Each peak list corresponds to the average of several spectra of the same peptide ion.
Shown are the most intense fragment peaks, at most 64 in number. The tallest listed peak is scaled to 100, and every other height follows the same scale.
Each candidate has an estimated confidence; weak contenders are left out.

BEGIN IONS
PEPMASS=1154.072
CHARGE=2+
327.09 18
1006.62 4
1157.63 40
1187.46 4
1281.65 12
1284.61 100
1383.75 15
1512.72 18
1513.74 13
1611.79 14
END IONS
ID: QQPTQLVEVPWNEQTPEQR, 0.90
Intensity explained: 71%; Protein: Cell division protein FtsN (ftsN, P29131); Taxon: Escherichia coli
Explained peaks: 1284.61 y_10, 1512.72 y_12, 1383.75 y_11, 1611.79 y_13, 1513.74 y_12 isotope, 1006.62 b_9-NH3, 1187.46 y_9

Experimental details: Species of origin: Escherichia coli. Precursors were fragmented using HCD. The fragment scans are low resolution (about ±0.5 m/z).